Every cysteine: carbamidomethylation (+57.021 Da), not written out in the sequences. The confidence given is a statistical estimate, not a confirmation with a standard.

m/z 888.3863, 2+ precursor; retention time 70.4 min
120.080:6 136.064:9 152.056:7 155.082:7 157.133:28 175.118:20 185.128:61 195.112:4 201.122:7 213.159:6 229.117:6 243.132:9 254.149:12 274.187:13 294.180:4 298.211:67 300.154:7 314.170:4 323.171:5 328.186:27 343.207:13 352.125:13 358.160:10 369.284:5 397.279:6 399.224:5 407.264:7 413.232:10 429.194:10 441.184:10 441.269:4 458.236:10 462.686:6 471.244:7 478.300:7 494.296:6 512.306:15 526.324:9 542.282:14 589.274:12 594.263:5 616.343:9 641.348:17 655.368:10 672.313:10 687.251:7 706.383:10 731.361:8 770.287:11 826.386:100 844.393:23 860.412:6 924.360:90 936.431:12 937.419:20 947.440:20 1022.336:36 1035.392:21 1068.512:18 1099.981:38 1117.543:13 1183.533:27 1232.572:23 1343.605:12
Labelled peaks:
y1: 175.118
y2: 274.187
y3: 441.184
y5: 687.251
y8: 1022.336
b2: 185.128
b3: 298.211
b4: 397.279
b5: 512.306
y3-H3PO4: 343.207
y4-H3PO4: 458.236
y5-H3PO4: 589.274
y6-H3PO4: 770.287
y8-H3PO4: 924.360
y8-H3PO4^2+: 462.686
b5-H2O: 494.296
a2: 157.133
a4: 369.284
internal LVD: 328.186
internal DLE: 358.160
internal ILVD: 441.269
Potential peptides:
- AILVDLEPGT(+79.97)MDS(+79.97)VR (99%)
Modifications: phosphorylation on T10 and phosphorylation on S13
Molecular formula: C69H120N18O30P2S
Error: -1.9 ppm
Bonds covered: 9 of 14
Measured neutral mass: 1774.758 Da

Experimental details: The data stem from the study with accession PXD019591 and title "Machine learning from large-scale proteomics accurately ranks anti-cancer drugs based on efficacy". Source species: Homo sapiens. The sample: material: cancer cell line. The proteins were cleaved with trypsin. Measurements were performed with Q Exactive Plus as the instrument.